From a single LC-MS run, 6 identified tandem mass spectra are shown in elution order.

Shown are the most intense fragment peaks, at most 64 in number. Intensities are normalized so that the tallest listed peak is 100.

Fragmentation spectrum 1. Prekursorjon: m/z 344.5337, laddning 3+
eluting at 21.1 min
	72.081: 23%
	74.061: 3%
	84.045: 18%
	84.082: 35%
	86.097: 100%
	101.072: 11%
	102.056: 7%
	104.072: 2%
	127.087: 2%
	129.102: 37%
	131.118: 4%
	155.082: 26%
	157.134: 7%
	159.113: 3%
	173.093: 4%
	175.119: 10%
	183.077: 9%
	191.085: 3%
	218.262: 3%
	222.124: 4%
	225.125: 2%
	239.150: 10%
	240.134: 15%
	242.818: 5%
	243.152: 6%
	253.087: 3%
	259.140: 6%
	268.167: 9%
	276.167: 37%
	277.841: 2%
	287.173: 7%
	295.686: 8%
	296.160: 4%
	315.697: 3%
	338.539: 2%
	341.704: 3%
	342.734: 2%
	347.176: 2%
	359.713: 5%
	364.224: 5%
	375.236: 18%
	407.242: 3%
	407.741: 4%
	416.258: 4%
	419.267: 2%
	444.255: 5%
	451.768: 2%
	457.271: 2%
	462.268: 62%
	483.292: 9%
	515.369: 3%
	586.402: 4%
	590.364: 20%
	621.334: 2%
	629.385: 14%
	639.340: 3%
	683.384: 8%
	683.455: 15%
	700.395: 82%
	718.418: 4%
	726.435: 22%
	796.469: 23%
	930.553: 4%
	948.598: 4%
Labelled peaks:
175.119: y(1) +R
276.167: y(2) +T
375.236: y(3) +V
462.268: y(4) +S
590.364: y(5) +K
295.686: y(5)^2+
718.418: y(6) +Q
359.713: y(6)^2+
416.258: y(7)^2+ +I
277.841: y(7)^3+
259.140: y(2)-NH3
444.255: y(4)-H2O
287.173: y(5)-NH3^2+
407.741: y(7)-NH3^2+
183.077: b(2)-H2O
296.160: b(3)-H2O
102.056: a(1)
173.093: a(2)
72.081: immonium V
74.061: immonium T
84.045: immonium E-H2O
84.082: immonium K-NH3
86.097: immonium L/I
101.072: immonium Q
Suggested sequence: EAIQKSVTR
Confidence: near certain, 99%
Other possibilities: none close
Share of listed intensity explained: 53%
Stretches of unproven order: E1-A2
Apparently also in the isolation window: KM(+15.99)APALRKV/3 at m/z 343.88, with b(3) 347.176, y(4) 515.369, y(5) 586.402, y(6) 683.455

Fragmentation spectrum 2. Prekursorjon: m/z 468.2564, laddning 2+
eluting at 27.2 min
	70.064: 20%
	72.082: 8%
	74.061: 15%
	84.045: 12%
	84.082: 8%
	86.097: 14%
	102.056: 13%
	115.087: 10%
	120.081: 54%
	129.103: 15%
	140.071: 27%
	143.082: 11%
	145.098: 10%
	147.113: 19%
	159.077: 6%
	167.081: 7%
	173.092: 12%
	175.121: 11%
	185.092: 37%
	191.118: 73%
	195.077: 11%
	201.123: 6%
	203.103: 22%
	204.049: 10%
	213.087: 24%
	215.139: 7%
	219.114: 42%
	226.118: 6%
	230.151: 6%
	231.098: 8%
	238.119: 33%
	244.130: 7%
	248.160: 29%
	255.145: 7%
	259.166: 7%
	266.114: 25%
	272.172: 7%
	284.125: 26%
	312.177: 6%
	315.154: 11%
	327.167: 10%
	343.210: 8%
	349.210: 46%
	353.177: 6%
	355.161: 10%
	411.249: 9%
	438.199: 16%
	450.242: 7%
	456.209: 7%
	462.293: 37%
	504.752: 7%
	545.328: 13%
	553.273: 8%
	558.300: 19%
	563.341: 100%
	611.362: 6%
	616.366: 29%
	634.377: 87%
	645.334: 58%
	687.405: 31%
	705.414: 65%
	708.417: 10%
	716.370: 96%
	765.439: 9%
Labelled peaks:
147.113: y(1) +K
248.160: y(2) +T
349.210: y(3) +T
462.293: y(4) +L
563.341: y(5) +T
634.377: y(6) +A
705.414: y(7) +A
231.098: b(2) +ET
129.103: y(1)-H2O
230.151: y(2)-H2O
545.328: y(5)-H2O
616.366: y(6)-H2O
687.405: y(7)-H2O
213.087: b(2)-H2O
284.125: b(3)-H2O
355.161: b(4)-H2O
456.209: b(5)-H2O
102.056: a(1)
203.103: a(2)
115.087: internal-AA-CO
143.082: internal-AA
145.098: internal-TA-CO
173.092: internal-TA
215.139: internal-TL
226.118: internal-TAA-H2O
244.130: internal-TAA
74.061: immonium T
84.045: immonium E-H2O
84.082: immonium K-NH3
86.097: immonium L/I
Suggested sequence: ETAATLTTK
Confidence: near certain, 99%
Other possibilities: none close
Share of listed intensity explained: 51%
Stretches of unproven order: E1-T2

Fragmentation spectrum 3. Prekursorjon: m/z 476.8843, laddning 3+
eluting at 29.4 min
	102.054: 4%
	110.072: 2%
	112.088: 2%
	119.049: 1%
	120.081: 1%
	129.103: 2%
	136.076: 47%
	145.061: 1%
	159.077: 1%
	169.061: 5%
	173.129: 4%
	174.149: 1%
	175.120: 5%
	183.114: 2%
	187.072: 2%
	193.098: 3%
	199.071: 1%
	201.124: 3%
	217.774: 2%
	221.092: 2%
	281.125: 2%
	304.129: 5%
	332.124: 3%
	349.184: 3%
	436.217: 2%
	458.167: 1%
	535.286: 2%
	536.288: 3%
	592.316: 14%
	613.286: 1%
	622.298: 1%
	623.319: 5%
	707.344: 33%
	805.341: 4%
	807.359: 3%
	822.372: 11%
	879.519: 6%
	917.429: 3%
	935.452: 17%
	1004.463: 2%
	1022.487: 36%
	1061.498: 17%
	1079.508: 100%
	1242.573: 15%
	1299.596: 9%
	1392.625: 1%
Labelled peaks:
175.120: y(1) +R
349.184: y(3) +SS
436.217: y(4) +S
592.316: y(5) +R
707.344: y(6) +D
822.372: y(7) +D
935.452: y(8) +L
1022.487: y(9) +S
1079.508: y(10) +G
1242.573: y(11) +Y
1299.596: y(12) +G
187.072: b(2) +EG
805.341: y(7)-NH3
1061.498: y(10)-H2O
169.061: b(2)-H2O
332.124: b(3)-H2O
102.054: a(1)
159.077: a(2)
145.061: internal-GS
173.129: internal-SL-CO
183.114: internal-SL-H2O
193.098: internal-GY-CO
201.124: internal-SL
221.092: internal-GY
112.088: immonium R-NH3
136.076: immonium Y
Suggested sequence: EGYGSLDDRSSSR
Confidence: near certain, 99%
Other possibilities: none close
Share of listed intensity explained: 88%
Stretches of unproven order: none

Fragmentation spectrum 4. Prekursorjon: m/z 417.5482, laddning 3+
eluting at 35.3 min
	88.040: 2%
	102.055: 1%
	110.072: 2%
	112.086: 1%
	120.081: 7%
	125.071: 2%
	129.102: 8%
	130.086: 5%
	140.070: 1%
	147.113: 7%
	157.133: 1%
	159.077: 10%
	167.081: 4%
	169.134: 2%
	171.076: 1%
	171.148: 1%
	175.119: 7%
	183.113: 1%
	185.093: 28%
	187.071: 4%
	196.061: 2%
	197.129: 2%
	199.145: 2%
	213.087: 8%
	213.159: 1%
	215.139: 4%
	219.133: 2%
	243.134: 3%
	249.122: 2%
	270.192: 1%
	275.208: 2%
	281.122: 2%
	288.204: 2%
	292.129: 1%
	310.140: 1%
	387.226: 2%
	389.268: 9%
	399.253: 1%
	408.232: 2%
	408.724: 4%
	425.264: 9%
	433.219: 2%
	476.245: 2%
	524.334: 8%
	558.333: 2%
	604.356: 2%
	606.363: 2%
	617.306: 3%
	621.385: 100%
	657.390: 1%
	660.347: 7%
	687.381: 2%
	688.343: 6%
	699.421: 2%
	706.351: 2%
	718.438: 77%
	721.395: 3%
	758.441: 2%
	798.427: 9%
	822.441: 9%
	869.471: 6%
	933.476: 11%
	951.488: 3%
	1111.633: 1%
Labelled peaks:
147.113: y(1) +K
275.208: y(2) +K
606.363: y(5) +AM(+15.99)I
721.395: y(6) +D
822.441: y(7) +T
951.488: y(8) +E
476.245: y(8)^2+
187.071: b(2) +DA
129.102: y(1)-H2O
130.086: y(1)-NH3
657.390: y(6)-CH4SO
758.441: y(7)-CH4SO
933.476: y(8)-H2O
88.040: a(1)
159.077: a(2)
102.055: immonium E
Suggested sequence: DAIETDAM(+15.99)IKK
Confidence: very likely, 90%
Other possibilities: none close
Share of listed intensity explained: 17%
Stretches of unproven order: D1-A2, A7-I9

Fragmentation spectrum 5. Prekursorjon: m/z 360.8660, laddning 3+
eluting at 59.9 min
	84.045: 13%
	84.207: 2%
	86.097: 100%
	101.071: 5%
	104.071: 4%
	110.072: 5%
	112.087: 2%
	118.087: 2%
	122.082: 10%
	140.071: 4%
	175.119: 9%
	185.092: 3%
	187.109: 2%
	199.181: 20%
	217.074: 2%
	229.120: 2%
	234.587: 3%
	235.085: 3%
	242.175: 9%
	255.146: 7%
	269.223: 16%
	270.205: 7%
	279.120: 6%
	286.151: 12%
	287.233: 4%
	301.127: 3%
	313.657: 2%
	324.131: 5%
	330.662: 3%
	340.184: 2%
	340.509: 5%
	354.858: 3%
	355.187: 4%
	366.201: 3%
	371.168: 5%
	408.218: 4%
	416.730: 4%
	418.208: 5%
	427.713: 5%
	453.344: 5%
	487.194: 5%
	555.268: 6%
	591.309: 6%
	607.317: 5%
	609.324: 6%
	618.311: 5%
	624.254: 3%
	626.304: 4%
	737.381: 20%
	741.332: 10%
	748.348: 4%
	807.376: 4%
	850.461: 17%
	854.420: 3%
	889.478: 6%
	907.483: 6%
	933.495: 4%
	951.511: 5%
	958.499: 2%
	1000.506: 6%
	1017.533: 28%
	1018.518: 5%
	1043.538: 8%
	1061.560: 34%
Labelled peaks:
118.087: y(1) +V
255.146: y(2) +H
418.208: y(3) +Y
555.268: y(4) +H
626.304: y(5) +A
313.657: y(5)^2+
741.332: y(6) +D
371.168: y(6)^2+
854.420: y(7) +L
427.713: y(7)^2+
199.181: a(2)
354.858: prec-H2O^3+
355.187: prec-NH3^3+
324.131: internal-DAH
487.194: internal-DAHY
86.097: immonium L/I
110.072: immonium H
Suggested sequence: ILLDAHYHV
Confidence: near certain, 99%
Other possibilities: none close
Share of listed intensity explained: 37%
Stretches of unproven order: none

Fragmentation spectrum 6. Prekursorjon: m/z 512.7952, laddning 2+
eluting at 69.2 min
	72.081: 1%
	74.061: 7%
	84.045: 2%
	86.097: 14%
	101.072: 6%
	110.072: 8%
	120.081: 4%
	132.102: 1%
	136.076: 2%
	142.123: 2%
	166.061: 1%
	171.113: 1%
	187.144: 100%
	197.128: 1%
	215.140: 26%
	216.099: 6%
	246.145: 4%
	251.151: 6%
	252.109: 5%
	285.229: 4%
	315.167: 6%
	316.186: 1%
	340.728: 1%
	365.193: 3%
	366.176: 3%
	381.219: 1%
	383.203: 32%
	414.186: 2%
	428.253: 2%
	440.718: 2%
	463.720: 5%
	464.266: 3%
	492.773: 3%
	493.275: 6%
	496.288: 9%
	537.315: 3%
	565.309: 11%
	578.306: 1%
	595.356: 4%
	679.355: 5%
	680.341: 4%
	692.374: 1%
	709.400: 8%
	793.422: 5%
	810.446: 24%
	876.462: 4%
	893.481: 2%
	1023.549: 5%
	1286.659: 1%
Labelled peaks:
132.102: y(1) +L
246.145: y(2) +N
383.203: y(3) +H
496.288: y(4) +I
595.356: y(5) +V
709.400: y(6) +N
810.446: y(7) +T
215.140: b(2) +TL
316.186: b(3) +T
893.481: b(8)
365.193: y(3)-H2O
366.176: y(3)-NH3
692.374: y(6)-NH3
793.422: y(7)-NH3
197.128: b(2)-H2O
381.219: b(7)-H2O^2+
876.462: b(8)-NH3
74.061: a(1)
187.144: a(2)
216.099: internal-TN
251.151: internal-IH
252.109: internal-HN
315.167: internal-TNV
428.253: internal-LTNV
72.081: immonium V
86.097: immonium L/I
110.072: immonium H
Suggested sequence: TLTNVIHNL
Confidence: near certain, 99%
Other possibilities: none close
Share of listed intensity explained: 79%
Stretches of unproven order: T1-L2

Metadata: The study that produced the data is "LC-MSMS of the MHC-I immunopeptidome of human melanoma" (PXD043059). Sample organism: Homo sapiens. Sample details: extract: MHC class I immunoprecipitated peptides. Sample preparation did not include digestion with a protease. What were the spectra measured on? orbitrap.